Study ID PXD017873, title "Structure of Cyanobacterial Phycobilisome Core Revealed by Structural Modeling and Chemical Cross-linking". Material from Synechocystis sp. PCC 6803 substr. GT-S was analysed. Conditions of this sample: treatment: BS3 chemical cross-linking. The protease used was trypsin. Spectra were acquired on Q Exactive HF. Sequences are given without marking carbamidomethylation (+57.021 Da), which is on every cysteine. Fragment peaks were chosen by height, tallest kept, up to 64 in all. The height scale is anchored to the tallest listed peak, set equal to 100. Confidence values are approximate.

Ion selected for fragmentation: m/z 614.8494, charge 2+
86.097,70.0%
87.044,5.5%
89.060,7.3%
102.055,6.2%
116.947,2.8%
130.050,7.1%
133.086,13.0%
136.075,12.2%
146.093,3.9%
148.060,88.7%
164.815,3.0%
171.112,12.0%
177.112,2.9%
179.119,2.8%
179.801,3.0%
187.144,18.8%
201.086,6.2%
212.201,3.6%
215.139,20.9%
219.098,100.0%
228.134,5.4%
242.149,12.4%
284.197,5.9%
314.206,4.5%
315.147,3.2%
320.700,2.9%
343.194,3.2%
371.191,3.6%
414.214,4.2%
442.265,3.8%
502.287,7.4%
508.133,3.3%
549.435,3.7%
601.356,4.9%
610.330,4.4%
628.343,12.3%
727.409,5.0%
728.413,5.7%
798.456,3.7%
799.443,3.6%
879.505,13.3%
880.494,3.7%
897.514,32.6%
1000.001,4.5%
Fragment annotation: {"148.06": "y1", "219.10": "y2", "502.29": "y5", "601.36": "y6", "215.14": "b2", "314.21": "b3", "442.27": "b4", "628.34": "b5", "727.41": "b6", "897.51": "b8", "130.05": "y1-H2O", "201.09": "y2-H2O", "371.19": "y4-H2O", "610.33": "b5-H2O", "879.51": "b8-H2O", "880.49": "b8-NH3", "187.14": "a2", "171.11": "internal-LG", "228.13": "internal-VQ", "242.15": "internal-GLA", "284.20": "internal-LGL", "315.15": "internal-QW", "414.21": "internal-VQW", "86.10": "immonium L/I", "102.06": "immonium E"}
Leading candidate: TLVQWVLGLAE (confidence 0.99)
Mods: none
Theoretical neutral mass: 1227.6863 Da
Backbone bonds with an ion: 8 of 10
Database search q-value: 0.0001
Protein match: Probable cytosol aminopeptidase (pepA, P73971)
Taxon: Synechocystis sp.
Precursor neutral mass: 1227.684 Da
Order taken from the database: T1-L2, L7-G8